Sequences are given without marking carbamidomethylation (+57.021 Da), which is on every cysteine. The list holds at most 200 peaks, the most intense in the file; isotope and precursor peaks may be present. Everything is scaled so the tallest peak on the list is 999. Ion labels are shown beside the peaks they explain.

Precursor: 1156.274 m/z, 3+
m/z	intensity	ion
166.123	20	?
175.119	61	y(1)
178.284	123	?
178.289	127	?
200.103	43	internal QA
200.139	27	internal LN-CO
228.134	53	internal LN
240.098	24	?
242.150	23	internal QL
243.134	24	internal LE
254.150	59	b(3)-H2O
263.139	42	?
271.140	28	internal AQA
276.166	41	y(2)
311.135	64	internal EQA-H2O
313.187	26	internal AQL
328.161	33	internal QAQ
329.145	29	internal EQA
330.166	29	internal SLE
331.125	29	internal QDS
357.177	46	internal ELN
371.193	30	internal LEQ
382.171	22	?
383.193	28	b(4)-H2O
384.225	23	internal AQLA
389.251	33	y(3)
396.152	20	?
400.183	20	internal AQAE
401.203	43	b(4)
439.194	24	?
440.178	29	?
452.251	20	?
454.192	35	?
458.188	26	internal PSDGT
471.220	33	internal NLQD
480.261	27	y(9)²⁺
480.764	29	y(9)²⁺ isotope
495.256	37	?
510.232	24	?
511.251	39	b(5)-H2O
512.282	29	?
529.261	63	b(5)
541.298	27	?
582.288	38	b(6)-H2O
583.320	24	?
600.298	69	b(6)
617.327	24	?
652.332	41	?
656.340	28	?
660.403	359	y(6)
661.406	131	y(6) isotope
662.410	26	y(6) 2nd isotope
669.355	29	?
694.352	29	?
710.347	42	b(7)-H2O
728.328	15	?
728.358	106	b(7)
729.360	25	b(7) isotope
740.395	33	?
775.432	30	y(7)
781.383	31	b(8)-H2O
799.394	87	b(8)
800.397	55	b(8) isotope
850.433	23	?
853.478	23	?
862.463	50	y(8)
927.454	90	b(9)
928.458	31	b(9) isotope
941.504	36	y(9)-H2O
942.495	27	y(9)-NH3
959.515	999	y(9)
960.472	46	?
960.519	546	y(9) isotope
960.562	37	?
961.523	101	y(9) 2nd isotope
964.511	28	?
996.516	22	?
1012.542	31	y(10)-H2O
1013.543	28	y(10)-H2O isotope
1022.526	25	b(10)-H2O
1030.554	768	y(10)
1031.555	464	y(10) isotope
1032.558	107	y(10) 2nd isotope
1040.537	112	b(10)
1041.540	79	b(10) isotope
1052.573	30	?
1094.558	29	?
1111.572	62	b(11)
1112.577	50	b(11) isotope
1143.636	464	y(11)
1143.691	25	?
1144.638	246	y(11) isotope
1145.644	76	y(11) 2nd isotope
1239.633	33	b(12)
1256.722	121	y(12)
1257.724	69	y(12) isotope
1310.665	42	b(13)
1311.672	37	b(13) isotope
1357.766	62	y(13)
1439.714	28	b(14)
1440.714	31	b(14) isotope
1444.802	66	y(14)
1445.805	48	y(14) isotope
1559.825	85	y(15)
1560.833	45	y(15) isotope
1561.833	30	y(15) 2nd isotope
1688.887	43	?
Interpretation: ASLEQAQAQLAQAELNLQDSTLIAPSDGTLLTR (0.99)
Calculated monoisotopic mass: 3465.7951 Da
Matched intensity: 86%
Backbone bonds with an ion: 24 of 32
Source protein: UPF0194 membrane protein YbhG (ybhG, Q8X7Y9)
Organism: Escherichia coli
Precursor neutral mass: 3465.800 Da

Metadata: Species of origin: Escherichia coli. The sample: run type: fraction series; strain: K12; material: affinity pull-down eluate from cell lysate; genotype: SPA-tagged nusG; treatment: anti-FLAG pull-down, bait NusG; extract: sulfo-SDA crosslinked tryptic peptides, peptide size exclusion fraction; fraction: SEC fraction 06. Enzyme: trypsin. The experiment used Orbitrap Fusion Lumos as its mass spectrometer.